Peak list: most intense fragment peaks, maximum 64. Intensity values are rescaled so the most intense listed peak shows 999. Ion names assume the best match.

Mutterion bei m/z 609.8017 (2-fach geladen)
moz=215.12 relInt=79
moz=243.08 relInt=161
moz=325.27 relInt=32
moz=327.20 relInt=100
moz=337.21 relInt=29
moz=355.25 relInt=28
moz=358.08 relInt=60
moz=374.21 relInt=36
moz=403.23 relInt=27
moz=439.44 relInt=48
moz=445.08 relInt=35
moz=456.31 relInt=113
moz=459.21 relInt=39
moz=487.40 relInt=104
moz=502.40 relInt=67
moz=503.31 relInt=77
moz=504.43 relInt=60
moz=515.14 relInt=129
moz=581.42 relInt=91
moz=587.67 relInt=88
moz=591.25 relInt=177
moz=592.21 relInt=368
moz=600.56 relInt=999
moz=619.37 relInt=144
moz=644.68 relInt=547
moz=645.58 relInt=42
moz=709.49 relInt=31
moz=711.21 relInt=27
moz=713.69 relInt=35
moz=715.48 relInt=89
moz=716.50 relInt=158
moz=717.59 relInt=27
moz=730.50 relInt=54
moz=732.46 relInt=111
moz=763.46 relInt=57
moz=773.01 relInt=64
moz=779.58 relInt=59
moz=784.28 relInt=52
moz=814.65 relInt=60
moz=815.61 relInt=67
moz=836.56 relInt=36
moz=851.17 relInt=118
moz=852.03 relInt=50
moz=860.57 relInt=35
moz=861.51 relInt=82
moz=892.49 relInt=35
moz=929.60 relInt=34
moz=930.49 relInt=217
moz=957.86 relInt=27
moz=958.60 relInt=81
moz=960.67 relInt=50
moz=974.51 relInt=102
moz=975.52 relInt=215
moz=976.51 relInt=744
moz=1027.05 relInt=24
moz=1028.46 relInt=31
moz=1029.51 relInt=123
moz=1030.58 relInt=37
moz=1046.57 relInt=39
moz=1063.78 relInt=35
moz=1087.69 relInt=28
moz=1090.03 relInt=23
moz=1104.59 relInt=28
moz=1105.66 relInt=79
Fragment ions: 215.12 a2, 243.08 b2, 327.20 y3, 456.31 y4, 459.21 a4, 487.40 b4, 600.56 p-H2O++, 619.37 y5, 715.48 y6-NH3, 732.46 y6, 763.46 b6, 861.51 y7, 892.49 b7, 958.60 y8-H2O, 975.52 b8-H2O, 976.51 y8, 1046.57 b9-H2O, 1105.66 y9
Proposed peptide: IEDELYETAK(+8) (firm)
Chemical formula: C47[13C]6H83N9[15N]2O21 | Calculated mass: 1217.5907 Da | Mass error: -1.5 ppm | Intensity explained: 48% | Bond coverage: 7 of 9 | From protein: Enolase (eno, U5U523) | Precursor neutral mass: 1217.589 Da | Stretches of unproven order: T8-K10

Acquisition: The material is from Staphylococcus aureus subsp. aureus str. Newman. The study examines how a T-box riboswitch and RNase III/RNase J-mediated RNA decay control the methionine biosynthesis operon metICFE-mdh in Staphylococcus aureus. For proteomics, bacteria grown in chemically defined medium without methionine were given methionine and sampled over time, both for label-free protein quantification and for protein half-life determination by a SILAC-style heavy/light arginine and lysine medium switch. Recorded for this sample: strain: Newman; material: cells; medium: chemically defined medium without methionine; treatment: methionine addition after methionine deprivation; dose: 10 mM methionine. Protein digestion was performed with trypsin. Low-resolution MS/MS; allow 0.5 m/z on fragment masses.